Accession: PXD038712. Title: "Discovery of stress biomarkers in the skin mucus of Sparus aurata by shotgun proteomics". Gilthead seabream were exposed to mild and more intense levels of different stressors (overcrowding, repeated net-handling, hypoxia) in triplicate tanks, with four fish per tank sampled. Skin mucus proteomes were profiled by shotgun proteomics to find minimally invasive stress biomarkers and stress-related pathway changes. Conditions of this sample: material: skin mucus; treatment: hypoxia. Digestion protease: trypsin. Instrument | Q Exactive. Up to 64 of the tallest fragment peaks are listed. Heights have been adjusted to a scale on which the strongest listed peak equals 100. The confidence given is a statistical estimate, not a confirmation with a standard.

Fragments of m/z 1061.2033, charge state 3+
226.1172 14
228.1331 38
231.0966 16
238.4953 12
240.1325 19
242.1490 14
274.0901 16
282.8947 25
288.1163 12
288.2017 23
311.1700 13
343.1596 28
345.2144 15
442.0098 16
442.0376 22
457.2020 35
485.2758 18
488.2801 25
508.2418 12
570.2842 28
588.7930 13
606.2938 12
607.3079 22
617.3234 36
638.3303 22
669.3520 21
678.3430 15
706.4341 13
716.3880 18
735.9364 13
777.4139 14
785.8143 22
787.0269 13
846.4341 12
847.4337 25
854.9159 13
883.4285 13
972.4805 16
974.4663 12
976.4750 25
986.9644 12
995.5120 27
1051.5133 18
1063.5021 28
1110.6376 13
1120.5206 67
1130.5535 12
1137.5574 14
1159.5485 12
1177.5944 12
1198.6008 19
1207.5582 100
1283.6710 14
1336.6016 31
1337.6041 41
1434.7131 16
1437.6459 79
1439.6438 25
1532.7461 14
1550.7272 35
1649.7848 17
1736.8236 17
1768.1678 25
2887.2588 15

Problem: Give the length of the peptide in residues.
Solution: It contains 30 residues.

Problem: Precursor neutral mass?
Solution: The m/z less the proton mass (1.00728), all multiplied by 3, is 3180.588 Da.

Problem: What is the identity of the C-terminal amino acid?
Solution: Arginine, R.

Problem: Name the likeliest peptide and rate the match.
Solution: NINDLVGSSIYVAVSVLTESGSEMVEAELR
Estimated confidence: confident, 99%

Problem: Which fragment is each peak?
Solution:
y2: 288.2017
y4: 488.2801
y5: 617.3234
y6: 716.3880
y7: 847.4337
y8: 976.4750
y9: 1063.5021
y10: 1120.5206
y11: 1207.5582
y12: 1336.6016
y13: 1437.6459
y14: 1550.7272
y15: 1649.7848
y16: 1736.8236
b2: 228.1331
b4: 457.2020
b5: 570.2842
b6: 669.3520
b10-H2O: 995.5120
b11-NH3: 1159.5485
internal-TE: 231.0966
internal-IND: 343.1596
y12 13C: 1337.6041

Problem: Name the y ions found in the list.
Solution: y2, y4, y5, y6, y7, y8, y9, y10, y11, y12, y13, y14, y15 and y16.

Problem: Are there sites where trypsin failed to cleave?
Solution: Count: 0.

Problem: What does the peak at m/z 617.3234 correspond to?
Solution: m/z 617.3234: y5, the last 5 residues (EAELR), charge 1+.